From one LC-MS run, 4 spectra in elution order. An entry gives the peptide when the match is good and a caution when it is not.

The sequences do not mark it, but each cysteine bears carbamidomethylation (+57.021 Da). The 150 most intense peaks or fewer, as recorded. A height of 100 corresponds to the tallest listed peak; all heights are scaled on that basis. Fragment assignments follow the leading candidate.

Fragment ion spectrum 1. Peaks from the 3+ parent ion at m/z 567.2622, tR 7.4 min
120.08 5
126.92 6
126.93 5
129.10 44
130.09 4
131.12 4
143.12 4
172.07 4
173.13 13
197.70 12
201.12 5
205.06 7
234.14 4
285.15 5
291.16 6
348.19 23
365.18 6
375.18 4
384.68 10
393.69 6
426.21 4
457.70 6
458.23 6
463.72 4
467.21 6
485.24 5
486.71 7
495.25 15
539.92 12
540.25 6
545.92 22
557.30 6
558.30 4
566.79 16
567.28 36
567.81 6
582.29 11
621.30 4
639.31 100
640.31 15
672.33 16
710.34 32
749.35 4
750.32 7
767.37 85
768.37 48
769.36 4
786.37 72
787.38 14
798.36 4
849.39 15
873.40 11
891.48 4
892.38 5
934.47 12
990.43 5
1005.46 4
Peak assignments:
| m/z | ion |
|---|---|
| 234.14 | y2+ |
| 291.16 | y3+ |
| 348.19 | y4+ |
| 495.25 | y5+ |
| 582.29 | y6+ |
| 639.31 | y7+ |
| 710.34 | y8+ |
| 767.37 | y9+ |
| 457.70 | y10++ |
| 458.23 | b6+ |
| 557.30 | b7+ |
| 672.33 | b8+ |
| 365.18 | b9++ |
| 786.37 | b10+ |
| 393.69 | b10++ |
| 467.21 | b11++ |
| 990.43 | b12+ |
| 129.10 | y1-H2O+ |
| 130.09 | y1-NH3+ |
| 621.30 | y7-H2O+ |
| 749.35 | y9-H2O+ |
| 384.68 | b10-H2O++ |
| 486.71 | b12-H2O++ |
| 205.06 | int GM[+15.9949] |
| 120.08 | imm(F) |
| 640.31 | y7+ 13C |
| 768.37 | y9+ 13C |
| 787.38 | b10+ 13C |
Match: KGGAGSVDGGM[+15.9949]GAGSFGGSK (prob. 0.99)
Modifications: oxidation on M11
Precursor error: +1.0 ppm
Cleavages seen: 13 of 19
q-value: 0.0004
Neutral mass: 1698.765 Da
Termini: one end was not made by the enzyme
Stretches of unproven order: K1-S6, S19-K20

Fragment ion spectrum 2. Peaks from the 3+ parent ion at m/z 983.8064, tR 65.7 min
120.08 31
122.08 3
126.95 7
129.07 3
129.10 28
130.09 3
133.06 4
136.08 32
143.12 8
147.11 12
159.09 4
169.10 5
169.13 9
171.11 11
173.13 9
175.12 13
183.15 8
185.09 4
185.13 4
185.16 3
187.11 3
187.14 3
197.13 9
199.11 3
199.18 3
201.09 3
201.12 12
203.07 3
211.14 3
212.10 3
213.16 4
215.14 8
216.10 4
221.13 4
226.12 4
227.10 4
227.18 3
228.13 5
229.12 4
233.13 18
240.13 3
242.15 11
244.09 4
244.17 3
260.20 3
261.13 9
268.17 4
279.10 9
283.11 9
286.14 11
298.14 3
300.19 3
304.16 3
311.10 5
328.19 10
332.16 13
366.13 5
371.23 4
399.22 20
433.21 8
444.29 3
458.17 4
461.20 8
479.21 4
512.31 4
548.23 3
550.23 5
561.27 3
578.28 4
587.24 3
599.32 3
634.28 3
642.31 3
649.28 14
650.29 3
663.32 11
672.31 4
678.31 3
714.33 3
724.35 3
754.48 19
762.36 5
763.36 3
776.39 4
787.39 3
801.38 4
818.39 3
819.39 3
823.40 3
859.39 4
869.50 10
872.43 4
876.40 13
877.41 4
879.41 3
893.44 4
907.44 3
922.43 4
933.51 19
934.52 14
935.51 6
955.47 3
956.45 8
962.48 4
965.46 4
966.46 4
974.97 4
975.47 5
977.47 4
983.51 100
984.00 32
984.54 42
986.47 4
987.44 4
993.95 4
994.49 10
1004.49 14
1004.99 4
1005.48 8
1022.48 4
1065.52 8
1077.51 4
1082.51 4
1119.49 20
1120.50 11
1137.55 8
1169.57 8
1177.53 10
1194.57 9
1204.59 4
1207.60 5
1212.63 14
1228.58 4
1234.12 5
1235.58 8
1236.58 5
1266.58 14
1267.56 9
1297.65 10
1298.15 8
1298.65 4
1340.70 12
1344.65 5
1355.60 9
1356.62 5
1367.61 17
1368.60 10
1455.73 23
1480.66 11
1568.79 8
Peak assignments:
| m/z | ion |
|---|---|
| 175.12 | y1+ |
| 304.16 | y2+ |
| 433.21 | y3+ |
| 548.23 | y4+ |
| 649.28 | y5+ |
| 762.36 | y6+ |
| 876.40 | y7+ |
| 1119.49 | y9+ |
| 1266.58 | y10+ |
| 1367.61 | y11+ |
| 1235.58 | y20++ |
| 279.10 | b2+ |
| 366.13 | b3+ |
| 479.21 | b4+ |
| 578.28 | b5+ |
| 1355.60 | b11+ |
| 678.31 | b11++ |
| 859.39 | y7-NH3+ |
| 987.44 | y8-NH3+ |
| 1177.53 | y19-NH3++ |
| 461.20 | b4-H2O+ |
| 977.47 | precursor-H2O+++ |
| 300.19 | int SLV |
| 328.19 | int LVD |
| 120.08 | imm(F) |
| 136.08 | imm(Y) |
| 763.36 | y6+ 13C |
| 877.41 | y7+ 13C |
| 1120.50 | y9+ 13C |
| 1368.60 | y11+ 13C |
Match: YDSLVDEYNKQILTFDQNLTDEER with an M+1 precursor (prob. 0.90)
Modifications: none
Cleavages seen: 15 of 23
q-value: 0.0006
Neutral mass: 2948.397 Da (M+1 peak)
Stretches of unproven order: Y1-D2, D6-Q11, D16-Q17

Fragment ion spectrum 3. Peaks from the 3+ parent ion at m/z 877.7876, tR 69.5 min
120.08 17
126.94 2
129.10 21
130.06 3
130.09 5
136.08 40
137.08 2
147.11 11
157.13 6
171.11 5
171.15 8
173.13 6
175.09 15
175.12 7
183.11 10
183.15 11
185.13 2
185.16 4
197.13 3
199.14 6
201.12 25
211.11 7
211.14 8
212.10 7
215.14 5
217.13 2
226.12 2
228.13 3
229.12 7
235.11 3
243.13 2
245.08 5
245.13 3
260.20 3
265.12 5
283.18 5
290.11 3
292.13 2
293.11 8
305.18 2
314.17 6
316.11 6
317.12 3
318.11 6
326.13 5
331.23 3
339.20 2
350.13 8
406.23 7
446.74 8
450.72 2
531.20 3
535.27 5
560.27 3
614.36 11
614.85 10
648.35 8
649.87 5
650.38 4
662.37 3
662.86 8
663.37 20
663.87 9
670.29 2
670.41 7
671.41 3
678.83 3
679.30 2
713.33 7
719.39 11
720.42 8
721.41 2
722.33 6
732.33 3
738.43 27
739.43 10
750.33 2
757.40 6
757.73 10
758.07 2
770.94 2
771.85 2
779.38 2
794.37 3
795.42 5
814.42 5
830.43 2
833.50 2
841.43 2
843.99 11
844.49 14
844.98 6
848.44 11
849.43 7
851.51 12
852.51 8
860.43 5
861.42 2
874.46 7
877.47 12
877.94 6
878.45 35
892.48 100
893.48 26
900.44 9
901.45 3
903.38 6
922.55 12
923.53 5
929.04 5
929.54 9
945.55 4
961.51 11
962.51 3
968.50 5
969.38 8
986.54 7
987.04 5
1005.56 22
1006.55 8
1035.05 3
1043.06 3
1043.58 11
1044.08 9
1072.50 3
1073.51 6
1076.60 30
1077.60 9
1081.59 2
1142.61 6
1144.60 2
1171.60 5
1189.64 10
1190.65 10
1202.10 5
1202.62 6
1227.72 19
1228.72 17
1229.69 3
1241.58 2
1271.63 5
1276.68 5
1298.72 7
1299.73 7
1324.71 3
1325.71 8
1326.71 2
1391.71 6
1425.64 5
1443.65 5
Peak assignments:
| m/z | ion |
|---|---|
| 147.11 | y1+ |
| 260.20 | y2+ |
| 662.37 | y6+ |
| 719.39 | y7+ |
| 848.44 | y8+ |
| 961.51 | y9+ |
| 1189.64 | y11+ |
| 903.38 | b8+ |
| 1241.58 | b11+ |
| 129.10 | y1-H2O+ |
| 130.09 | y1-NH3+ |
| 830.43 | y8-H2O+ |
| 1043.58 | y10-NH3+ |
| 1171.60 | y11-H2O+ |
| 1142.61 | y21-NH3++ |
| 670.29 | b6-H2O+ |
| 120.08 | imm(F) |
| 663.37 | y6+ 13C |
| 849.43 | y8+ 13C |
| 962.51 | y9+ 13C |
| 1190.65 | y11+ 13C |
Match: EEAPNFSQPLQTVEVIEGTEATLK with an M+1 precursor (prob. 0.70)
Neutral mass: 2630.341 Da (M+1 peak)

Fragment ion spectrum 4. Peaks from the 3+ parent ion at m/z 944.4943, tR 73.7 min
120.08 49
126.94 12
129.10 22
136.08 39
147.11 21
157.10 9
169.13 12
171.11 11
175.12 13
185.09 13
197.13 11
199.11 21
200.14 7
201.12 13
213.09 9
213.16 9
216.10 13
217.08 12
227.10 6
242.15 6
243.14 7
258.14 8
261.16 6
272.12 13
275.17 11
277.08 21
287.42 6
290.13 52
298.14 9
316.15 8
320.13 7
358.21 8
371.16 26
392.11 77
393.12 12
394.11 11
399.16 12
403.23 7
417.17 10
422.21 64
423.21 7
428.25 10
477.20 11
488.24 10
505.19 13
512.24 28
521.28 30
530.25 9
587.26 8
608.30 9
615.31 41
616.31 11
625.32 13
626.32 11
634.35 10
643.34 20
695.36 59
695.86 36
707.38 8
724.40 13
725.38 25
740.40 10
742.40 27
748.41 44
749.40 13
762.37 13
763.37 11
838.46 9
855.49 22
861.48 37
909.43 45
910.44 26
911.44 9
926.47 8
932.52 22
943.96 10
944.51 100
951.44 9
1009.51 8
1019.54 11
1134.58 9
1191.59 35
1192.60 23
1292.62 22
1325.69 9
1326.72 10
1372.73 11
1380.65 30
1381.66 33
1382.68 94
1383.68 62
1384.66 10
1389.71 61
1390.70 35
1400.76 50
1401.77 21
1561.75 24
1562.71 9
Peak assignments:
| m/z | ion |
|---|---|
| 147.11 | y1+ |
| 275.17 | y2+ |
| 422.21 | y3+ |
| 521.28 | y4+ |
| 634.35 | y5+ |
| 748.41 | y6+ |
| 861.48 | y7+ |
| 932.52 | y8+ |
| 1019.54 | y9+ |
| 1134.58 | y10+ |
| 1191.59 | y11+ |
| 1292.62 | y12+ |
| 1389.71 | y13+ |
| 695.36 | y13++ |
| 1561.75 | y15+ |
| 216.10 | b2+ |
| 417.17 | b4+ |
| 530.25 | b5+ |
| 643.34 | b6+ |
| 742.40 | b7+ |
| 855.49 | b8+ |
| 1326.72 | b13+ |
| 129.10 | y1-H2O+ |
| 258.14 | y2-NH3+ |
| 399.16 | b4-H2O+ |
| 512.24 | b5-H2O+ |
| 625.32 | b6-H2O+ |
| 626.32 | b6-NH3+ |
| 724.40 | b7-H2O+ |
| 725.38 | b7-NH3+ |
| 838.46 | b8-NH3+ |
| 272.12 | int VGD |
| 298.14 | int VSE-H2O |
| 316.15 | int VSE |
| 371.16 | int GDPT |
| 428.25 | int NSII |
| 423.21 | y3+ 13C |
| 695.86 | y13++ 13C |
| 1192.60 | y11+ 13C |
Match: NTNSIIVIVSEVGDPTGDSAINLVM[+15.9949]QK with an M+1 precursor (prob. 0.99)
Modifications: oxidation on M25
Cleavages seen: 21 of 26
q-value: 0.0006
Neutral mass: 2830.461 Da (M+1 peak)
Stretches of unproven order: N1-T2, N3-S4, V9-V12

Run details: Digestion: trypsin. Fragmentation | HCD.